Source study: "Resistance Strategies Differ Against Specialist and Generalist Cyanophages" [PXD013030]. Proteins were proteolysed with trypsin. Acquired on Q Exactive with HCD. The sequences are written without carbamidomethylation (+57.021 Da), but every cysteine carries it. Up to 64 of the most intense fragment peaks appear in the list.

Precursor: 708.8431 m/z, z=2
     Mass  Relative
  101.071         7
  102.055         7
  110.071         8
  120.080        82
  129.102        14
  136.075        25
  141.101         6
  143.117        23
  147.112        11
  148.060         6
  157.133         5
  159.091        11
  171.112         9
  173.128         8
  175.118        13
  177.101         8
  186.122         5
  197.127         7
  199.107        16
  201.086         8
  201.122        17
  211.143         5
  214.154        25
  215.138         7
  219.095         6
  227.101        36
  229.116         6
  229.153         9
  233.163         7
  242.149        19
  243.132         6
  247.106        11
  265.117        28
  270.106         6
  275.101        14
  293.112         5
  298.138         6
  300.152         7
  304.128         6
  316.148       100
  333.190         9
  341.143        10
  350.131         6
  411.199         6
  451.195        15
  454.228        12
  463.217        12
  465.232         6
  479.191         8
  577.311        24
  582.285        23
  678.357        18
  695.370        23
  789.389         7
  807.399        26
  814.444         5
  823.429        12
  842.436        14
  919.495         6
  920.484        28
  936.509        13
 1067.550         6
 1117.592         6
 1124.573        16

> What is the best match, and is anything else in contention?
EYGFIETPFWK
Confidence in the match: very high, 99%

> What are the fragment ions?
{"a1": 102.055, "Imm-F": 120.080, "y1-H2O": 129.102, "Imm-Y": 136.075, "y1": 147.112, "Imm-W": 159.091, "a2": 265.117, "b2-H2O": 275.101, "b2": 293.112, "y2": 333.190, "b3": 350.131, "b4-H2O": 479.191, "y4": 577.311, "y5": 678.357, "y6-H2O": 789.389, "y6": 807.399, "y7": 920.484, "y8": 1067.550, "y9": 1124.573}